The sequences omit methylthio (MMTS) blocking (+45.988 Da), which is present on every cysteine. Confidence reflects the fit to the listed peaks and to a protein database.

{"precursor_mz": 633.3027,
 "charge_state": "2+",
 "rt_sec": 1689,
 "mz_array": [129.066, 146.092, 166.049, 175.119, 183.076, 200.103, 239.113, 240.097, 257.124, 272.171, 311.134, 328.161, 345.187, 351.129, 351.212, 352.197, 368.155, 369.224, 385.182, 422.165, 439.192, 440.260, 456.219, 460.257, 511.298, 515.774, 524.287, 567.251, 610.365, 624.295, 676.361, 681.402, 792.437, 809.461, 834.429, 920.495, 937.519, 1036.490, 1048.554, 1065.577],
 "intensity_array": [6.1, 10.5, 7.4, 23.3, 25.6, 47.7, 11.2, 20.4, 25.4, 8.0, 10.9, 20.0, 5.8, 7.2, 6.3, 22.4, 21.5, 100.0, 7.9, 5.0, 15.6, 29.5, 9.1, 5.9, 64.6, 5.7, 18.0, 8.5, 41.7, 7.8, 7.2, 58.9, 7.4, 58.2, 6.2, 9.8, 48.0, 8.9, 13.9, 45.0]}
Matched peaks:
ion	m/z
y1	175.119
p-H2O^2	624.295
y6	676.361
y8	834.429
y10	1036.490
Likeliest peptide: QTSDGTSTVVDR, 65%; another sequence or form, 35%
Neutral mass: 1264.591 Da

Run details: This one is from Marchantia polymorpha. Enzyme: trypsin. Acquisition details: instrument Orbitrap Exploris 480, fragmentation HCD.